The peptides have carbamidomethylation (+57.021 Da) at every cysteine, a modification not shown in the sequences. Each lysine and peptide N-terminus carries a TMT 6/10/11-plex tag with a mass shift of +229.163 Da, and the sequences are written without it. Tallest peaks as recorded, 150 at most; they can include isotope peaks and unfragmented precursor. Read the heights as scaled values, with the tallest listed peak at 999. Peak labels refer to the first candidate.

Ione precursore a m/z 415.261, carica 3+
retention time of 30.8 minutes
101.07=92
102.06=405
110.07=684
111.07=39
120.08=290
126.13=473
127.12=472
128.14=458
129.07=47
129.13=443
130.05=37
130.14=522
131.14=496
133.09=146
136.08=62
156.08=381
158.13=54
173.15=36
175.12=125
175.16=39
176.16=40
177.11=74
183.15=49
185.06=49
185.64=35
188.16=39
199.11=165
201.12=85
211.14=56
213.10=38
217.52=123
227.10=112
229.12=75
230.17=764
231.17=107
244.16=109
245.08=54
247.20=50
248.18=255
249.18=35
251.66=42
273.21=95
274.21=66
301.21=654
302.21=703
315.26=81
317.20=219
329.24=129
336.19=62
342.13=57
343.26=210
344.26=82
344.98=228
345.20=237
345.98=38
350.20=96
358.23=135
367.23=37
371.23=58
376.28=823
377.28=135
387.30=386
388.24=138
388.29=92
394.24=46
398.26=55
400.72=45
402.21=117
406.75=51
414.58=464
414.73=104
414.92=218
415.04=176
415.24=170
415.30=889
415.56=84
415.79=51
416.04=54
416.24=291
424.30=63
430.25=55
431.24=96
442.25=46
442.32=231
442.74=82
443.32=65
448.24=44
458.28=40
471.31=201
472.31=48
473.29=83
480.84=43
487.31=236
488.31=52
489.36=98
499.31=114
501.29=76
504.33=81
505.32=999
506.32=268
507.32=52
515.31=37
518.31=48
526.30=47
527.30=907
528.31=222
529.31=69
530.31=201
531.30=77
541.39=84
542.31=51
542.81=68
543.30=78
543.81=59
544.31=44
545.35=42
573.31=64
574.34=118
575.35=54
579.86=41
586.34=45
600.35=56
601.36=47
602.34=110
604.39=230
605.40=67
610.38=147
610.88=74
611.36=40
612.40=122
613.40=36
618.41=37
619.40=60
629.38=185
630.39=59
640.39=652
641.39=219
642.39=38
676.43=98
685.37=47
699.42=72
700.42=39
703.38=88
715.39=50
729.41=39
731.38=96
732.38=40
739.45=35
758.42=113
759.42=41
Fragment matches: [(376.28, "y1"), (505.32, "y2"), (604.39, "y3"), (301.21, "b1"), (398.26, "b2"), (527.30, "b3"), (640.39, "b4"), (739.45, "b5"), (487.31, "y2-H2O"), (244.16, "y2-H2O^2+"), (273.21, "a1"), (499.31, "a3"), (612.40, "a4"), (102.06, "imm. E"), (230.17, "cleaved tag"), (126.13, "tag reporter"), (127.12, "tag reporter"), (128.14, "tag reporter"), (129.13, "tag reporter"), (130.14, "tag reporter"), (131.14, "tag reporter"), (231.17, "cleaved tag isotope"), (377.28, "y1 isotope"), (506.32, "y2 isotope"), (528.31, "b3 isotope"), (529.31, "b3 2nd isotope"), (613.40, "a4 isotope"), (641.39, "b4 isotope"), (642.39, "b4 2nd isotope")]
Likeliest peptide: APELVEK - confident, 99%
Modified residues: only the fixed ones
Share of listed intensity explained: 43%
Backbone bonds with an ion: 6 of 6
Observed mass: 1242.761 Da
Stretches of unproven order: none

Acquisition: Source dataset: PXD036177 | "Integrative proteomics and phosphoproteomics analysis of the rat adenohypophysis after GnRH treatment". The biological material was derived from Rattus norvegicus. Sample conditions: material: adenohypophysis; multiplexed conditions: negative control and GnRH (gonadorelin) treated. Proteins were proteolysed with trypsin. Fragmentation by HCD; spectra measured on Q Exactive HF.